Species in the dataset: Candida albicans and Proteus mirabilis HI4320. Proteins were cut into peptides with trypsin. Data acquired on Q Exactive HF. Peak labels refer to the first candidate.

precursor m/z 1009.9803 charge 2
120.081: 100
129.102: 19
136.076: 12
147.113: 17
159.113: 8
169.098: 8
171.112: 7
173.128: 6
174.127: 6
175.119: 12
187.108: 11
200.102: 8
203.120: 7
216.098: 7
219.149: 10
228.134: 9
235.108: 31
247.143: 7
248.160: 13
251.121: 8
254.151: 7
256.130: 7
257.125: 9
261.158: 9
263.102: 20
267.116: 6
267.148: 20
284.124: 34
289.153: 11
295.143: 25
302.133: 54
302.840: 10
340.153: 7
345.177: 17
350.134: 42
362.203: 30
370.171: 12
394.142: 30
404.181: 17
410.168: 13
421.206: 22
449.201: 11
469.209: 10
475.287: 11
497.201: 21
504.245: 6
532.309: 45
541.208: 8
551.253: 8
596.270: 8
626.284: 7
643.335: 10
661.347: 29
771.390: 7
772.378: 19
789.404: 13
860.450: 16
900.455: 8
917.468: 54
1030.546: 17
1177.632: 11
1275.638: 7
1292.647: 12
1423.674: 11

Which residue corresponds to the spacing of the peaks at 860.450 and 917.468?
A gap of 57.018 fits glycine (G), residue mass 57.021.

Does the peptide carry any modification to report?
The answer is no.

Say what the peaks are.
y1 (147.113), y2 (248.160), y3 (362.203), y4 (475.287), y5 (532.309), y6 (661.347), y7 (789.404), y8 (860.450), y9 (917.468), y10 (1030.546), y11 (1177.632), y12 (1292.647), y13 (1423.674), b2 (187.108), b3 (302.133), b4 (449.201), b5 (596.270), y1-H2O (129.102), y3-NH3 (345.177), y6-H2O (643.335), y7-H2O (771.390), y7-NH3 (772.378), b2-H2O (169.098), b3-H2O (284.124), a2 (159.113), a4 (421.206), int(LG) (171.112), int(AQ) (200.102), int(NT) (216.098), int(LN) (228.134), int(DF-CO) (235.108), int(GAQ) (257.125), int(FL) (261.158), int(DF) (263.102), int(FF-CO) (267.148), int(FF) (295.143), int(SDF) (350.134), int(FMD) (394.142), int(DFF) (410.168), int(SDFF) (497.201), int(DFFM) (541.208), F immonium (120.081)

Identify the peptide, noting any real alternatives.
VSDFFMDFLGAQEGLNTK (prob. 99%)

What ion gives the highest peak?
m/z: 120.081 | Ion: F immonium | Description: the immonium ion of phenylalanine

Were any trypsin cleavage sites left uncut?
Count: 0.